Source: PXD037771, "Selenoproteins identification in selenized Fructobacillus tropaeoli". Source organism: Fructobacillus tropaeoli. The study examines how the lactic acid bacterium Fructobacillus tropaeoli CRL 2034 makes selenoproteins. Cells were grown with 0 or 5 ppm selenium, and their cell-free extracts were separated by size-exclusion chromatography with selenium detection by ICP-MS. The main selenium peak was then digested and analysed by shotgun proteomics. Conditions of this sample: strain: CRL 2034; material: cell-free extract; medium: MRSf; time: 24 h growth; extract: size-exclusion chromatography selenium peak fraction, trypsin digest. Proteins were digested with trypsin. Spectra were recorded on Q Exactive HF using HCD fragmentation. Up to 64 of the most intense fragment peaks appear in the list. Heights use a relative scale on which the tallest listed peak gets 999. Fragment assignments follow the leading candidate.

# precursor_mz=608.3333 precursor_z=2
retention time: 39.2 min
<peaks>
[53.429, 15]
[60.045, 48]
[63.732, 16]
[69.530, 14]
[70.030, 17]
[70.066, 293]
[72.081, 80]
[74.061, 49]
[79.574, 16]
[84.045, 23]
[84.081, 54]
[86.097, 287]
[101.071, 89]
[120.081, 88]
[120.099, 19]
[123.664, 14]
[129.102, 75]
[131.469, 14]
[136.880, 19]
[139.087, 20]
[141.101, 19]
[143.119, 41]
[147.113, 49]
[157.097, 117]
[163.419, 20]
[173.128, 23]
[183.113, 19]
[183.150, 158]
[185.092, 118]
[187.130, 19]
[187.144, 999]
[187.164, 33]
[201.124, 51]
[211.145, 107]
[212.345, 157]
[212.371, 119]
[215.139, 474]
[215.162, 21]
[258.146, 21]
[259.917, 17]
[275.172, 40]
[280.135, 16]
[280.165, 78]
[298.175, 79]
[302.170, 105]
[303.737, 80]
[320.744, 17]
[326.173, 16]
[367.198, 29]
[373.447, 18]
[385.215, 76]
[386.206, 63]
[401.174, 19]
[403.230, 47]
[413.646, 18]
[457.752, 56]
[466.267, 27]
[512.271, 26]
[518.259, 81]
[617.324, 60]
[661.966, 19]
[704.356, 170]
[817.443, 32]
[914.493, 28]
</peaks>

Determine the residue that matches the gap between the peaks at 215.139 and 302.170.
Observed 87.031, residue mass 87.032, matched to serine (S).

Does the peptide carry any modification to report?
No.

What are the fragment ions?
187.144 = a2, 215.139 = b2, 70.066 = imm. P, 86.097 = imm. L/I, 704.356 = y6, 183.150 = int PL-CO, 185.092 = int SP, 157.097 = int SP-CO, 211.145 = int PL, 302.170 = b3, 101.071 = imm. Q, 518.259 = y4, 72.081 = imm. V, 298.175 = int LSP, 280.165 = int LSP-H2O, 129.102 = y1-H2O, 386.206 = y3-NH3, 617.324 = y5, 457.752 = y8²⁺, 84.081 = imm. K-NH3, 201.124 = int LS, 74.061 = a1, 147.113 = y1, 60.045 = imm. S, 403.230 = y3, 275.172 = y2, 817.443 = y7, 914.493 = y8, 512.271 = int PLSVD, 84.045 = imm. Q-NH3, 173.128 = int LS-CO, 258.146 = y2-NH3, 183.113 = int LS-H2O

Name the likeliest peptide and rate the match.
TLSPLSVDQQK
How sure: confident, 99%